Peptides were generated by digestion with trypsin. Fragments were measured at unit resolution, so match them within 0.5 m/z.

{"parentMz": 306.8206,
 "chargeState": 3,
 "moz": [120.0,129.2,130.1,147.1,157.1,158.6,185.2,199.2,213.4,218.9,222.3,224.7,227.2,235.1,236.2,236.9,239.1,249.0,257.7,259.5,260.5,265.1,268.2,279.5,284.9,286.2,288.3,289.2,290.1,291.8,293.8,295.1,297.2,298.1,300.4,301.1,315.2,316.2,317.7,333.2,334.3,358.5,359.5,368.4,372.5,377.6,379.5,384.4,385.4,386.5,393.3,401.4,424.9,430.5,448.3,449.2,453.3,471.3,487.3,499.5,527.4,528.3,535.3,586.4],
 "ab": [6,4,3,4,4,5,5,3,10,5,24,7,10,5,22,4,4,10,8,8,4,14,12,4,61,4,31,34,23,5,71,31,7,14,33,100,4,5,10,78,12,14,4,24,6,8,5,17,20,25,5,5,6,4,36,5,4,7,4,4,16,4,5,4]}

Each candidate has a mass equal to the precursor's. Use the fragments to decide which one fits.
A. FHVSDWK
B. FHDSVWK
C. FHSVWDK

The answer is A, FHVSDWK. Series b and y, matched ions: 14 for A, 9 for B and 9 for C.

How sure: 0.99
Assignments: 301.1 (p-18^3), 333.2 (y2), 293.8 (b5^2), 284.9 (b2 or b5-18^2), 448.3 (y3), 386.5 (y6^2), 236.2 (b4^2), 384.4 (b3), 268.2 (y4^2), 317.7 (y5^2), 227.2 (b4-18^2), 471.3 (b4), 535.3 (y4), 449.2 (y3 13C), 147.1 (y1), 586.4 (b5)